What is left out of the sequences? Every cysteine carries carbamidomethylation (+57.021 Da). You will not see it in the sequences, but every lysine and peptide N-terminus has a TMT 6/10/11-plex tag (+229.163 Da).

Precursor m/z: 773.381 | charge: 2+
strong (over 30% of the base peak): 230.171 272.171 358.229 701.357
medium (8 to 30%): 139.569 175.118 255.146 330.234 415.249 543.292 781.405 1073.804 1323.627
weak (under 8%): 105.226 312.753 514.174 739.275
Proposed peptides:
* QGPAM(ox)DGTAAEPR (0.95)
Molecular formula: C60[13C]4H105N18[15N]O23S
Intensity explained: 85%
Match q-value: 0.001
Neutral mass: 1544.747 Da
Residues whose order the peaks leave open: P3-D6, G7-T8, A9-E11
Assigned peaks: {"y1": 175.118, "y2": 272.171, "y5": 543.292, "y7": 701.357, "b1": 358.229, "b2": 415.249, "y2-17": 255.146, "b6-64": 781.405, "a1": 330.234, "intact tag": 230.171}

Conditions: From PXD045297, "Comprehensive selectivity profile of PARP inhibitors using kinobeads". Sample source (organism): Homo sapiens. The sample: material: lysate mix of HEK293, K-562, HepG2 cells and placenta; method: kinobeads pull-down, TMT labelled. The protein sample was treated with trypsin for digestion.